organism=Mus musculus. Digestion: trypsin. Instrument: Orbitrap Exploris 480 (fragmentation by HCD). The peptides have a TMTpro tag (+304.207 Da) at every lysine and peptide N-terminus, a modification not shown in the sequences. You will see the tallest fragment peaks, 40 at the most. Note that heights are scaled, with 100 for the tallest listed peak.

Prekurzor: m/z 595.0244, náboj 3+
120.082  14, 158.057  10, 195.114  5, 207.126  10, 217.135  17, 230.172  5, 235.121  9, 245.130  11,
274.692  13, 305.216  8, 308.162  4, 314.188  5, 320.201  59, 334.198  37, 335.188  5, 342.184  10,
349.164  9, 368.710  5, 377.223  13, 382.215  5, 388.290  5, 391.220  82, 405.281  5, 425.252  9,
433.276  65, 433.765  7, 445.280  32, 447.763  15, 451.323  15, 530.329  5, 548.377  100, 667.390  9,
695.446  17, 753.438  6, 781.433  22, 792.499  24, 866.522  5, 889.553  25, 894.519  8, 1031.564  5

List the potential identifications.
  QPHNLPPFPK	0.99

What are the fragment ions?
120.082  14 [immonium F], 158.057  10 [?], 195.114  5 [int(PP)], 207.126  10 [int(PH-28)], 217.135  17 [int(PF-28)], 230.172  5 [?], 235.121  9 [int(PH)], 245.130  11 [int(PF)],
274.692  13 [y2^2], 305.216  8 [cleaved tag], 308.162  4 [?], 314.188  5 [?], 320.201  59 [?], 334.198  37 [b3^2], 335.188  5 [?], 342.184  10 [int(PPF)],
349.164  9 [int(PHN)], 368.710  5 [?], 377.223  13 [?], 382.215  5 [b4-18^2], 388.290  5 [?], 391.220  82 [b4^2], 405.281  5 [a1], 425.252  9 [?],
433.276  65 [b1], 433.765  7 [?], 445.280  32 [y5^2], 447.763  15 [b5^2], 451.323  15 [y1], 530.329  5 [b2], 548.377  100 [y2], 667.390  9 [b3],
695.446  17 [y3], 753.438  6 [a4], 781.433  22 [b4], 792.499  24 [y4], 866.522  5 [a5], 889.553  25 [y5], 894.519  8 [b5], 1031.564  5 [?]